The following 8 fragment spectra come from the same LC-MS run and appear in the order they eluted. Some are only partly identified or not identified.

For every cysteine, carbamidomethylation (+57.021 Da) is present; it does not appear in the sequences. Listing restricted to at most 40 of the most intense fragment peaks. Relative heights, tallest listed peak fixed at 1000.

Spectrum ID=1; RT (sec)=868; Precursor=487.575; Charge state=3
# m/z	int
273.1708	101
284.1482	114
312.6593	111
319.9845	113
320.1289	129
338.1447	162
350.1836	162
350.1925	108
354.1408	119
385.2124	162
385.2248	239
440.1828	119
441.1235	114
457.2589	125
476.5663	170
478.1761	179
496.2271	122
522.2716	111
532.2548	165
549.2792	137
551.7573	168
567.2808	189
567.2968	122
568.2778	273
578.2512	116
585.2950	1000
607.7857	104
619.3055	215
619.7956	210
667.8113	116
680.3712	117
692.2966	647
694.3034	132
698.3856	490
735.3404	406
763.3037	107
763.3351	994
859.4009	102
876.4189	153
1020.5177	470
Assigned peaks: 585.2950 y5 | 698.3856 y6 | 385.2124 y7^2 | 1020.5177 y9 | 568.2778 y10^2 | 578.2512 b5 | 692.2966 b6 | 763.3351 b7 | 876.4189 b8 | 567.2808 y5-18 | 284.1482 y5-18^2 | 680.3712 y6-18 | 338.1447 b6-17^2 | 859.4009 b8-17 | 735.3404 a7
Peptide candidates:
  ELT[Dehydrated]DHNALEAHTK: 0.60
  E[Dehydrated]LTDHNALEAHTK: 0.25
  something else: 0.15
The doubt is over which residue is modified.
Observed mass: 1459.703 Da

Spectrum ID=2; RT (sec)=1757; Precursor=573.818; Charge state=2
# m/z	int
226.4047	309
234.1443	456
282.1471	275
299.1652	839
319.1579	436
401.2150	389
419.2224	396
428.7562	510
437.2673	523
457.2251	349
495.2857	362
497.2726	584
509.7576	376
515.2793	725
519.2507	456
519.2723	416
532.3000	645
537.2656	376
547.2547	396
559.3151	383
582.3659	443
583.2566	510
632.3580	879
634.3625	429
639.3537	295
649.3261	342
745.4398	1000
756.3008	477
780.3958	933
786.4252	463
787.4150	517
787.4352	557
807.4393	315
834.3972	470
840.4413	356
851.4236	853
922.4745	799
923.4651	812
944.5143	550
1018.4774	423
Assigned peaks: 234.1443 y2 | 419.2224 y4 | 532.3000 y5 | 401.2150 y4-18 | 515.2793 y5-17
Peptide candidates:
  NMALIALGQSK isolated at M+1: 0.20
  SADKIITVGDK: 0.15
  N[Deamidated]MALIALGQSK: 0.15
  something else: 0.50
Observed mass: 1145.621 Da (M+1 peak)

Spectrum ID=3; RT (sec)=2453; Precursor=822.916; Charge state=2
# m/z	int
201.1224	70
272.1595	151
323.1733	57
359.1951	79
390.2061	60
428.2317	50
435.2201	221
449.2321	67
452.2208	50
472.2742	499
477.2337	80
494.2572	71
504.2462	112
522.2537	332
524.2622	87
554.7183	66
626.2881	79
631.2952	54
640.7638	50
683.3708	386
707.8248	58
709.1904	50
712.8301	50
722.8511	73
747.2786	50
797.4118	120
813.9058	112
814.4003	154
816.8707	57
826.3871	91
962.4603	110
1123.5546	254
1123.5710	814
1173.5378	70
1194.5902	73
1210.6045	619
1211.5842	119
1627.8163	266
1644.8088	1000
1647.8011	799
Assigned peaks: 472.2742 y4 | 683.3708 y6 | 797.4118 y7 | 1123.5710 y10 | 1210.6045 y11 | 722.8511 y13^2 | 201.1224 b2 | 272.1595 b3 | 435.2201 b4 | 522.2537 b5 | 962.4603 b9 | 1173.5378 b11 | 390.2061 y7-18^2 | 504.2462 b5-18 | 494.2572 a5 | 813.9058 precursor-18^2 | 814.4003 precursor-17^2 | 1644.8088 precursor
Peptide candidates:
  SLAYSPTQNPNPDLK: 0.99
Formula: C72H113N19O25
Backbone bonds with an ion: 7 of 14
Observed mass: 1643.817 Da

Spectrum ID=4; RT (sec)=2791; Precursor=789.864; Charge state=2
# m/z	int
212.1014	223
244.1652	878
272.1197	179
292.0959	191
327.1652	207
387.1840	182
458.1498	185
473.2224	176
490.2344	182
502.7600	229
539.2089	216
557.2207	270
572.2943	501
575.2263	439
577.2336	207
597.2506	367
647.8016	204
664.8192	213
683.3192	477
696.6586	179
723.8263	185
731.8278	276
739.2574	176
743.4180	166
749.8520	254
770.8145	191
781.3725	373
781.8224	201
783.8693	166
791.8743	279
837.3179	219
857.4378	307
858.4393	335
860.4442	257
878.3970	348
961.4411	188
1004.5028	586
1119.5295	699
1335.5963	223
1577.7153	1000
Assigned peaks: 244.1652 y2 | 572.2943 y5 | 857.4378 y8 | 1004.5028 y9 | 502.7600 y9^2 | 1119.5295 y10 | 575.2263 b6 | 837.3179 b8 | 1335.5963 b13 | 731.8278 y14-17^2 | 557.2207 b6-18 | 858.4393 y8 M+1
Peptide candidates:
  VDASSDFN[Deamidated]GIDNVPK: 0.50
  something else: 0.50
Observed mass: 1577.713 Da

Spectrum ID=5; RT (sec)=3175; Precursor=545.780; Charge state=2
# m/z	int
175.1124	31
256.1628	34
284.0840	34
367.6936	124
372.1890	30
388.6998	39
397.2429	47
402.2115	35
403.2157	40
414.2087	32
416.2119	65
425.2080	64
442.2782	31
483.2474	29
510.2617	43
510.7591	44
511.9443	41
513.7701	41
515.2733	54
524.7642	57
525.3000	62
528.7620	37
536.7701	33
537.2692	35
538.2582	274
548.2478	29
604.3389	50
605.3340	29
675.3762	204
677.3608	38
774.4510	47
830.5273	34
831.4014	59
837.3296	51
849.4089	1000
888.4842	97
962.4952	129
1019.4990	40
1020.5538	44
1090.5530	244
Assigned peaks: 538.2582 y4 | 367.6936 y6^2 | 849.4089 y7 | 425.2080 y7^2 | 962.4952 y8 | 1019.4990 y9 | 510.2617 y9^2 | 831.4014 y7-18 | 536.7701 precursor-18^2 | 537.2692 precursor-17^2 | 1090.5530 precursor | 510.7591 y9^2 M+1
Peptide candidates:
  AGIDT[Dehydrated]ITFDR: 0.65
  AGID[Dehydrated]TITFDR: 0.20
  something else: 0.15
The doubt is over which residue is modified.
Observed mass: 1089.545 Da

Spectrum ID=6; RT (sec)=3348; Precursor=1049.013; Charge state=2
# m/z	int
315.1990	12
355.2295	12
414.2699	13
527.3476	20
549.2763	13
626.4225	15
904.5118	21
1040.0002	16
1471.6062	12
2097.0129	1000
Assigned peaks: 549.2763 y4 | 1471.6062 y12 | 315.1990 b3 | 414.2699 b4 | 626.4225 b6 | 904.5118 b8 | 1040.0002 precursor-18^2 | 2097.0129 precursor
Peptide candidates:
  SKVVLVDYADEDDVYNPR: 0.90
Formula: C92H141N23O33
Backbone bonds with an ion: 5 of 17
Observed mass: 2096.011 Da

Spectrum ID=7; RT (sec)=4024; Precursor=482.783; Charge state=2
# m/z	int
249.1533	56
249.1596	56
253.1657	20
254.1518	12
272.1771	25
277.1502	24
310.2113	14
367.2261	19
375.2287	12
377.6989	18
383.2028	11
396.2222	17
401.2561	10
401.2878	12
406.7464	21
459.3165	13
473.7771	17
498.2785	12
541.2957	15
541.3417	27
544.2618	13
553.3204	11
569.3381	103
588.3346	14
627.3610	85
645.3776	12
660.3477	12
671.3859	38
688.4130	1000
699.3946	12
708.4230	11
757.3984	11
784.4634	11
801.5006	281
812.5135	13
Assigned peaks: 401.2878 y3 | 541.3417 y5 | 688.4130 y6 | 801.5006 y7 | 401.2561 y7^2 | 277.1502 b2 | 671.3859 y6-17 | 784.4634 y7-17 | 249.1596 a2 | 396.2222 a3 | 473.7771 precursor-18^2 | 254.1518 internal-T[Dehydrated]GI
Peptide candidates:
  YIFT[Dehydrated]GIIR: 0.85
  something else: 0.15
Formula: C48H73N11O10
Backbone bonds with an ion: 4 of 7
Observed mass: 963.551 Da

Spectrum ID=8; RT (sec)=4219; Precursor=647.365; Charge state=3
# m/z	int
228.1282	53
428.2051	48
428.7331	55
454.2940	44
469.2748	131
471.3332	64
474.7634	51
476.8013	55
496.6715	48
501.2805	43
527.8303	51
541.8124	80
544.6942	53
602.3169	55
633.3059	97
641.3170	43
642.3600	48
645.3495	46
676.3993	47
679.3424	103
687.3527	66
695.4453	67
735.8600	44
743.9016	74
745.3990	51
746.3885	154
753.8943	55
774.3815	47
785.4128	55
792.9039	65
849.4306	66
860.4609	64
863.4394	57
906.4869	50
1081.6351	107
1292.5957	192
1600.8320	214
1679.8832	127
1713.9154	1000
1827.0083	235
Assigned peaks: 633.3059 y5 | 746.3885 y6 | 687.3527 y11^2 | 743.9016 y12^2 | 1600.8320 y13 | 1713.9154 y14 | 1827.0083 y15 | 454.2940 b4 | 695.4453 b6 | 476.8013 b8^2 | 1081.6351 b9
Peptide candidates:
  IILNLQKEELLN[Ammonia-loss]NFQK: 0.30
  IILNLQKEELLNN[Ammonia-loss]FQK: 0.30
  IILNLQKEELLNNFQ[Ammonia-loss]K: 0.15
  something else: 0.25
The doubt is over which residue is modified.
Observed mass: 1939.073 Da

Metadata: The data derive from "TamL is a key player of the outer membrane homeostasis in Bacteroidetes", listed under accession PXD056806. The sample comes from Flavobacterium johnsoniae. Digestion enzyme: trypsin. Acquisition instrument: timsTOF Pro.